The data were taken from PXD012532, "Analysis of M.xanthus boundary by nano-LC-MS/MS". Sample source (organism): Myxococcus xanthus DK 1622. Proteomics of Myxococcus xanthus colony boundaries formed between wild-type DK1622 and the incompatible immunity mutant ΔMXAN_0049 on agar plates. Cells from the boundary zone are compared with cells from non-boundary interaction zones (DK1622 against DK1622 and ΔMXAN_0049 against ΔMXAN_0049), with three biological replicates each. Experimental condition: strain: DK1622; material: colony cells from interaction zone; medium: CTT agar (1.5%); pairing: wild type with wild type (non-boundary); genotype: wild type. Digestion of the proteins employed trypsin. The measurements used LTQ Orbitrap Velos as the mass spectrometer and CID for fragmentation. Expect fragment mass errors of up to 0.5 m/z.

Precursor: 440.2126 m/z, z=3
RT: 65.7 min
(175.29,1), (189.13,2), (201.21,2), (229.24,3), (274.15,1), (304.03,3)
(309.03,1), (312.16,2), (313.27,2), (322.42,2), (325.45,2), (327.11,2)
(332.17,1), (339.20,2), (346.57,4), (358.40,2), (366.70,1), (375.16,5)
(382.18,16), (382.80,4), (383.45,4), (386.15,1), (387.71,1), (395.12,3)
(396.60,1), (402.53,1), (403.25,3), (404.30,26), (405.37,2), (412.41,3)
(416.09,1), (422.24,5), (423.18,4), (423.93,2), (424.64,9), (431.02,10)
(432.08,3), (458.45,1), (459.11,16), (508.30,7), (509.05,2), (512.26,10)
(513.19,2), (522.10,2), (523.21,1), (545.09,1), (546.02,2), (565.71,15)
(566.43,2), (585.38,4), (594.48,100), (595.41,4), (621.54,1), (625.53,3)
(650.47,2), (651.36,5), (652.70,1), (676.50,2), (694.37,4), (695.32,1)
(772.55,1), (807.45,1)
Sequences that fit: {"MGDVGSFIEAHR": 0.99}
Molecular formula: C56H87N17O18S
Calculated mass: 1317.6136 Da
Precursor mass error: +1.8 ppm
Intensity explained: 59%
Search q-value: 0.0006
Species: Myxococcus xanthus
Measured neutral mass: 1317.616 Da
Specificity: one end was not made by the enzyme
Order taken from the database: G5-F7, H11-R12
Assignments: 594.48 -> y11(2+), 404.30 -> b8(2+), 459.11 -> y8(2+), 565.71 -> y10(2+), 512.26 -> y4, 508.30 -> y9(2+), 694.37 -> b7, 383.45 -> y3, 304.03 -> b3, 625.53 -> y5, 403.25 -> b4, 312.16 -> y2, 513.19 -> y4 isotope, 695.32 -> b7 isotope